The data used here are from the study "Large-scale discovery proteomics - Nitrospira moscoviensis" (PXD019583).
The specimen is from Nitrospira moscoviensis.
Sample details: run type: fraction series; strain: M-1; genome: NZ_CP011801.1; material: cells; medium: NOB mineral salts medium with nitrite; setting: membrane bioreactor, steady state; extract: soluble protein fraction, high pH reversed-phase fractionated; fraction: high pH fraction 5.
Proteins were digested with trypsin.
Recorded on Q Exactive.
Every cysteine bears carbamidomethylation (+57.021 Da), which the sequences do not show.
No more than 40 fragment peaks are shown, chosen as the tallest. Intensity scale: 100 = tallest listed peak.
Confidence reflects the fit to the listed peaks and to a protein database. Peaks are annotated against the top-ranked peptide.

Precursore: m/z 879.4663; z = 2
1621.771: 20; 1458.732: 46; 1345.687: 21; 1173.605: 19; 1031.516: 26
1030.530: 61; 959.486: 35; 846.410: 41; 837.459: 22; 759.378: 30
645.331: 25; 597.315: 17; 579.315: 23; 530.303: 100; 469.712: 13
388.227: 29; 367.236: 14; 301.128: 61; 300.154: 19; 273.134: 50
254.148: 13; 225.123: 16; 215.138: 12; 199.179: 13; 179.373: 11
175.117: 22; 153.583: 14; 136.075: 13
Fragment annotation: 175.12 = y1; 215.14 = a2; 225.12 = b2-18; 300.15 = b3; 530.30 = y6; 597.32 = b6-18; 645.33 = y7; 759.38 = y9; 846.41 = y10; 959.49 = y11; 1030.53 = y12; 1345.69 = y15
Leading candidate: ELGLTTIALSGGN(+0.98)GGAVAR
Estimated probability: 99%
Modifications: deamidation on N13
Chemical formula: C74H128N22O27
Monoisotopic mass: 1756.9319 Da
Bonds covered: 9 of 18
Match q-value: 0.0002
Taxon: Nitrospira moscoviensis
Measured neutral mass: 1756.918 Da
Residues whose order the peaks leave open: E1-G3, T5-I7, G14-A18